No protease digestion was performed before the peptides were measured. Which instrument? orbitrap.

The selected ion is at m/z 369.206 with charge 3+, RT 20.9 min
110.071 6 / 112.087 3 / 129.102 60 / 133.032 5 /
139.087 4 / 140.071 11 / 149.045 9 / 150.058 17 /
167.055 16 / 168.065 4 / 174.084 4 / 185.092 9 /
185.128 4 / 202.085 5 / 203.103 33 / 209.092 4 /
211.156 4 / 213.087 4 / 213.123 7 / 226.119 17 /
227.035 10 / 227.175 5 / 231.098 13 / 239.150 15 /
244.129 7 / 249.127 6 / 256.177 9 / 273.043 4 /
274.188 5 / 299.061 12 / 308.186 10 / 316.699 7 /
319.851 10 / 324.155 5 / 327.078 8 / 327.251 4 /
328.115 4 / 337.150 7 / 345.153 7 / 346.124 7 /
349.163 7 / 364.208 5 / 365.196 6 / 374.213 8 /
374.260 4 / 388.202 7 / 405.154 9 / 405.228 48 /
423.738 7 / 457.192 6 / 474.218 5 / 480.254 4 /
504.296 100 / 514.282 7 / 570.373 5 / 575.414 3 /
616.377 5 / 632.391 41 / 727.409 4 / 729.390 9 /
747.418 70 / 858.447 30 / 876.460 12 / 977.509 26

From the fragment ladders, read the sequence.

Precursor record: m/z 369.206 | charge 3+ | neutral mass 1104.596 Da.

The y series is read from the C-terminus and starts from water plus a proton (19.018):
y1 150.058: +131.040 = M
y2 249.127: +99.069 = V
y3 405.228: +156.101 = R
y4 504.296: +99.068 = V
y5 632.391: +128.095 = K
y6 747.418: +115.027 = D
y7 876.460: +129.042 = E
y8 977.509: +101.049 = T
MH+ minus the last y ion: 128.09 = K

This spectrum was matched to KTEDKVRVM, which has a computed mass of 1104.596 Da.

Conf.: 0.99
Annotated peaks:
Imm-R-NH3 112.09
y1 150.06
int. TE-CO 203.10
int. TE-H2O 213.09
b2-NH3 213.12
int. TE 231.10
int. DK 244.13
y2 249.13
int. VR 256.18
y5-NH3++ 308.19
y5++ 316.70
int. TED-H2O 328.12
int. TED 346.12
y6++ 374.21
y3-NH3 388.20
y3 405.23
b4-NH3 457.19
b4 474.22
y8-H2O++ 480.25
y4 504.30
y5 632.39
y6 747.42
y7-H2O 858.45
y7 876.46
y8 977.51